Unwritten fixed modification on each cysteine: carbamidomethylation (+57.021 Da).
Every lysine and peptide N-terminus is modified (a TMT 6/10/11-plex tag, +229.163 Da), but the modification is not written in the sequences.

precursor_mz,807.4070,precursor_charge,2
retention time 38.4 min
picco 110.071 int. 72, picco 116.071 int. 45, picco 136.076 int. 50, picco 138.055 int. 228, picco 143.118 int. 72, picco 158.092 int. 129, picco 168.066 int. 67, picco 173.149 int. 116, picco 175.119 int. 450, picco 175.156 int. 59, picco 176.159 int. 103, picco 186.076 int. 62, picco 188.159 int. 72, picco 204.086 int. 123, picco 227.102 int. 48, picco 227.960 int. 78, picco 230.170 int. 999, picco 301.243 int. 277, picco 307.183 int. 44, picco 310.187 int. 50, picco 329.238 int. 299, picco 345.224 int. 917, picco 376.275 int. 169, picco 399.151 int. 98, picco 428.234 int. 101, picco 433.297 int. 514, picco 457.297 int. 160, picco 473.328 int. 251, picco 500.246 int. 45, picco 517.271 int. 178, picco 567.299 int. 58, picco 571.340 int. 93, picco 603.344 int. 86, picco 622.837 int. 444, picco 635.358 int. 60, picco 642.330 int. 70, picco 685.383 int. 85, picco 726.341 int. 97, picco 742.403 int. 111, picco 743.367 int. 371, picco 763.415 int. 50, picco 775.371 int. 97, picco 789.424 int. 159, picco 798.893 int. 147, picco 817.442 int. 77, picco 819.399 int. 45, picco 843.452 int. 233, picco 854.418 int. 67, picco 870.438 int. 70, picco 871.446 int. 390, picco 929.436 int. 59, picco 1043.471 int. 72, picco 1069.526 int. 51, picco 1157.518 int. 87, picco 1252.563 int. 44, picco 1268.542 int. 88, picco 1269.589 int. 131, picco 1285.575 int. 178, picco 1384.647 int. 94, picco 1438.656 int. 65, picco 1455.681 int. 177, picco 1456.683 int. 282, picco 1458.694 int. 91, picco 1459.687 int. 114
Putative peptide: VQNNGEPEGDGLR [0.99]
Precursor error: -0.8 ppm; Explained intensity: 57%; Cleavages seen: 9 of 12; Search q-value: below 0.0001; Source protein: Aminopeptidase (superdeath, Q7KRW4); Protein's organism: Drosophila melanogaster
Fragment annotation: y1-NH3 = 158.092, y1 = 175.119, EP internal = 227.102, tag ion = 230.170, a1 = 301.243, b1 = 329.238, y3 = 345.224, PEGD internal = 399.151, b2 = 457.297, y5-NH3 = 500.246, y5 = 517.271, b3 = 571.340, b4 = 685.383, y7-NH3 = 726.341, b5 = 742.403, y7 = 743.367, prec-NH3(2+) = 798.893, a6 = 843.452, b6-NH3 = 854.418, b6 = 871.446, y9 = 929.436, y10 = 1043.471, y11 = 1157.518, b10-NH3 = 1252.563, y12-NH3 = 1268.542, b10 = 1269.589, y12 = 1285.575

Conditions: Source species: Drosophila melanogaster. Conditions of this sample: material: embryos; time: 18-24 h after egg laying; extract: anti-HA immunoprecipitation; mixed conditions: BRWD3-HA IP and Oregon-R control IP, 3 replicates each. Proteins were subjected to digestion with trypsin. Which instrument and fragmentation? Orbitrap Fusion and HCD.